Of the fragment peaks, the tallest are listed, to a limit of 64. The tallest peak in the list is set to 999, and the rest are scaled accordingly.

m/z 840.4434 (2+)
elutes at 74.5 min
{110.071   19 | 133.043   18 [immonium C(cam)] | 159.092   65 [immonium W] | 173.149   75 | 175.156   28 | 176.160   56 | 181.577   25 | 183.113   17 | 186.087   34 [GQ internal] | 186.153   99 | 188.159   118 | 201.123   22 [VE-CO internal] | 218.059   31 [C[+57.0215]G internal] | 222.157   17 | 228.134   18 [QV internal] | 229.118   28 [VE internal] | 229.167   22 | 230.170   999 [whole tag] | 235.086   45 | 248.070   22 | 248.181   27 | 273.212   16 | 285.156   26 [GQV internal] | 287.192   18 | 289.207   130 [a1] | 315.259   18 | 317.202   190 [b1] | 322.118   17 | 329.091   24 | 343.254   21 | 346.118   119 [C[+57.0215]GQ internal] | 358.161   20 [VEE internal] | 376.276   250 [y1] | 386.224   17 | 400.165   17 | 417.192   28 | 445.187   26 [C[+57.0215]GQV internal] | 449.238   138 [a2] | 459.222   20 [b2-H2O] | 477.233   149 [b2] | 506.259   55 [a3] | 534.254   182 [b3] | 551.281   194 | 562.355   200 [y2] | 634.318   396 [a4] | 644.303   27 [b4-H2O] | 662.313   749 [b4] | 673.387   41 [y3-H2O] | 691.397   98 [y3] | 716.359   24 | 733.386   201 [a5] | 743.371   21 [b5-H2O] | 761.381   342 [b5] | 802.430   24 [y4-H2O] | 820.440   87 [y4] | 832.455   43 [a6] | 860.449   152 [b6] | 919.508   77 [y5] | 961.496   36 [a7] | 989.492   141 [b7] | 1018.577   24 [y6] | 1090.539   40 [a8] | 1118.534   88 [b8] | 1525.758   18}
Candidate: [+229.1629]-SC[+57.0215]GQVVEEWK[+229.1629]
Reliability: confident, 99%
Mods: a TMT 6/10/11-plex tag on the N-terminus, carbamidomethylation on C2 and a TMT 6/10/11-plex tag on K10
Monoisotopic mass: 1678.8754 Da
Error: -1.9 ppm
Intensity explained: 84%
Protein: Sodium/potassium-transporting ATPase subunit beta-2 (Atp1b2, P14231)
Neutral mass: 1678.872 Da
Order not shown by the fragments: none

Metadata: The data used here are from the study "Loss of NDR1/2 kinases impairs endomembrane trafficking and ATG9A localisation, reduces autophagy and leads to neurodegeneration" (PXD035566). Sample: Mus musculus. The sample: strain: C57BL/6J background; material: hippocampus; time: postnatal day 20; extract: total proteome (phospho-enrichment flow-through), high-pH reversed-phase fraction; tmt mix: 5 control and 5 Ndr1/2 double knockout hippocampi; fraction: high-pH fraction 4. Digestion enzyme: trypsin. The spectra come from Orbitrap Eclipse, and fragmentation was by HCD.